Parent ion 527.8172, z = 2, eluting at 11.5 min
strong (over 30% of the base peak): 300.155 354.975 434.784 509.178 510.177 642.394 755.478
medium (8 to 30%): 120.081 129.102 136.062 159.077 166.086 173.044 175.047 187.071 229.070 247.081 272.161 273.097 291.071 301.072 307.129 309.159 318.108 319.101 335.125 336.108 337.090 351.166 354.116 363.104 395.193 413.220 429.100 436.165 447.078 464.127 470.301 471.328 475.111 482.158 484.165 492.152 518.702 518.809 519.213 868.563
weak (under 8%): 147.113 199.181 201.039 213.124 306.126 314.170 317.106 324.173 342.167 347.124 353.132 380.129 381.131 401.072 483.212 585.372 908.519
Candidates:
1. DAILGNPKVK [almost certain]
Modifications: none | Calculated monoisotopic mass: 1053.6182 Da | Precursor error: +1.5 ppm | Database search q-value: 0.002 | Source protein: Hemoglobin fetal subunit beta (P02081) | Residues: 51-60
Peaks accounted for:
  129.102 y1-H2O
  147.113 y1
  159.077 a2
  187.071 b2
  272.161 a3
  300.155 b3
  434.784 y8^2
  470.301 y9^2
  471.328 y4
  518.809 precursor-H2O^2
  585.372 y5
  642.394 y6
  755.478 y7
  868.563 y8
  908.519 b9

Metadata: The sample material stems from Homo sapiens. Experimental condition: strain: A375; material: melanoma cells; genotype: wild type; extract: MHC class I immunopeptides (mild acid elution); method: Orbitrap Astral, data dependent acquisition. Take into account that no protease digestion was applied to these peptides. The peptide ions were fragmented by HCD.